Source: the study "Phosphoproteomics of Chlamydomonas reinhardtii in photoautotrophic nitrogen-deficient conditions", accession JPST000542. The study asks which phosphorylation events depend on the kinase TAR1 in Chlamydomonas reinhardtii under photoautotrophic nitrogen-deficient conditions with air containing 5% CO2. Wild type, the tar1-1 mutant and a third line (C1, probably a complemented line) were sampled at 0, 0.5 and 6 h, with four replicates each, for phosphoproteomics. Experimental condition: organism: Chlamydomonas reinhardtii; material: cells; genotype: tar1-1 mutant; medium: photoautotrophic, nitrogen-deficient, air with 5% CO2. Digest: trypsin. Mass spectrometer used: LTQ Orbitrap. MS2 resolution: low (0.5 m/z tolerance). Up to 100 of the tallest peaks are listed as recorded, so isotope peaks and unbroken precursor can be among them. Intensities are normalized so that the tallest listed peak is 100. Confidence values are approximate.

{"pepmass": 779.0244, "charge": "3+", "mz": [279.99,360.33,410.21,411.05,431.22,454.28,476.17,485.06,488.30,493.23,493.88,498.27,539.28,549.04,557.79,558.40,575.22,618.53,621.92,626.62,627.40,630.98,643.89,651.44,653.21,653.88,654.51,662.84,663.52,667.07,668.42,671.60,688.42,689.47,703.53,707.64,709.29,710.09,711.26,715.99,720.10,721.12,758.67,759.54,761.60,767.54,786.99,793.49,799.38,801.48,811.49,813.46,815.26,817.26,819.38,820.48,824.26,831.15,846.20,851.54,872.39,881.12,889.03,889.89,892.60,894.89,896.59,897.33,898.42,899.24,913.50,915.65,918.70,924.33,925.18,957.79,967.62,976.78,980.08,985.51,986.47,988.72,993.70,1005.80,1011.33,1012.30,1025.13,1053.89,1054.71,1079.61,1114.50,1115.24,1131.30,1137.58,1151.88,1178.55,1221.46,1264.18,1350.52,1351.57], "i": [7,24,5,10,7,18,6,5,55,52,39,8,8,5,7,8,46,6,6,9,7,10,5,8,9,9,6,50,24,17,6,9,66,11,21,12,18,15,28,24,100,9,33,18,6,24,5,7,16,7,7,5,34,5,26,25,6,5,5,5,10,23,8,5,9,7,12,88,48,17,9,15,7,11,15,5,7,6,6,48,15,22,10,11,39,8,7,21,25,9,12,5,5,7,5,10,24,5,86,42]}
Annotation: [(360.33, "y3"), (431.22, "y4"), (488.30, "y5"), (493.23, "y10 2+"), (557.79, "y11 2+"), (575.22, "y6"), (653.88, "y13-H2O 2+"), (662.84, "y13 2+"), (688.42, "y7"), (689.47, "y7 M+1"), (720.10, "y14 2+"), (793.49, "y15 2+"), (799.38, "b8-H3PO4"), (801.48, "y8"), (815.26, "b15-H2O 2+"), (881.12, "b16 2+"), (892.60, "y17 2+"), (897.33, "b8"), (898.42, "b8 M+1"), (915.65, "b17-H2O 2+"), (924.33, "b17 2+"), (985.51, "y10"), (986.47, "y10 M+1"), (988.72, "b19 2+"), (1011.33, "b9"), (1012.30, "b9 M+1"), (1114.50, "y11"), (1221.46, "b11"), (1350.52, "b12"), (1351.57, "b12 M+1")]
Candidate sequences:
  GDPDS(+79.97)PTFNPLEPSILSGAGQR (95%)
PTMs: phosphorylation on S5
Molecular formula: C97H152N27O38P
Calculated mass: 2334.0529 Da
Precursor mass error: -0.7 ppm
Bond coverage: 12 of 21
Residues whose order the peaks leave open: G1-S5, P6-T7, P10-L11, P13-S14, G20-R22